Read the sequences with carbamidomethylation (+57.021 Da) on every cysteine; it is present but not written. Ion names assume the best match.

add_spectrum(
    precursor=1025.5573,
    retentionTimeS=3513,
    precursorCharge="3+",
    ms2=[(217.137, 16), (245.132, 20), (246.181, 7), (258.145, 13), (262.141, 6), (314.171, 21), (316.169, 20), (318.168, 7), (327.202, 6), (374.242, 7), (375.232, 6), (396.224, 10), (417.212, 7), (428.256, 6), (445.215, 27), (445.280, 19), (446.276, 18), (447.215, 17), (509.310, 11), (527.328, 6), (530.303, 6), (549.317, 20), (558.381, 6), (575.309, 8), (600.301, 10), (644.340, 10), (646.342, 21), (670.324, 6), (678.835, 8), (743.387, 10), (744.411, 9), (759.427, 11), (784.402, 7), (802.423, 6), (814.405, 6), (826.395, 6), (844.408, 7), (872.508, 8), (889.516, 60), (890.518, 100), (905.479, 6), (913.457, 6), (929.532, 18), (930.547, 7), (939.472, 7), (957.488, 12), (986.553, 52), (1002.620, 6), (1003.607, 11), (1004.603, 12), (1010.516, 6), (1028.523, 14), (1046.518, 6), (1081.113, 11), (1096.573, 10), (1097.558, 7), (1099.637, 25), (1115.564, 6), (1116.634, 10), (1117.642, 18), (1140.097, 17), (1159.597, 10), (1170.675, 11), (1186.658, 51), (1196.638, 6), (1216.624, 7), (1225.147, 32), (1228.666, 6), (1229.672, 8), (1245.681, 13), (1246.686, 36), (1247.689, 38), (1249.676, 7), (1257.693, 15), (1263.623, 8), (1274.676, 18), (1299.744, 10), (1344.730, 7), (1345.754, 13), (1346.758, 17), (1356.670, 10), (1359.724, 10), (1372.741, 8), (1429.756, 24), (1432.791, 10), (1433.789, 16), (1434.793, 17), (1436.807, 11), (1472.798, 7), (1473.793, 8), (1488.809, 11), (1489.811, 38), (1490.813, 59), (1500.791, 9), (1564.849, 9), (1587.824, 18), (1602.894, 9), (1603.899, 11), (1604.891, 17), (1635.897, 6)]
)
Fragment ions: 549.317 y5 | 905.479 y9 | 1186.658 y12 | 1299.744 y13 | 1436.807 y14 | 1564.849 y16 | 1635.897 y17 | 1096.573 y23++ | 1140.097 y24++ | 1196.638 y25++ | 1225.147 y26++ | 1274.676 y27++ | 1359.724 y29++ | 258.145 b3 | 527.328 b6 | 646.342 y6-H2O | 1489.811 y15-H2O | 1490.813 y15-NH3 | 1216.624 y26-NH3++ | 396.224 b5-H2O | 509.310 b6-H2O | 327.202 internal GVGI
Top candidate: TVGVGIVGLSANGGWAAGAHLPALAAVDGFAVR
Reliability: 90%
Formula: C139H220N40O39
Error: +1.3 ppm
Share of listed intensity explained: 26%
Bond coverage: 14 of 32
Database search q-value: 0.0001
Source protein: Oxidoreductase (FRAAL3015, Q0RLE5)
Order not fixed by the main ion series: T1-G3, G5-I6, A11-A16, G18-A19, P22-L24, A25-D28, G29-R33
Likely co-fragmented peptide: EVETKEQIASTASISAGDSAIGGLIAEALDK (3+), giving 262.141 y2 | 759.427 y7 | 844.408 b7 | 872.508 y8 | 929.532 y9 | 957.488 b8 | 986.553 y10 | 1028.523 b9 | 1099.637 y11 | 1115.564 b10 | 1170.675 y12 | 1372.741 y14 | 1429.756 y15 | 1500.791 y16 | 1587.824 y17

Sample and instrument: The material is from Frankia alni ACN14a. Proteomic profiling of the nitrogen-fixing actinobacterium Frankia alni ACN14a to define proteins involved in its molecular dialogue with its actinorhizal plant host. Recorded for this sample: strain: ACN14a. For digestion, trypsin was used. The data come from Q Exactive.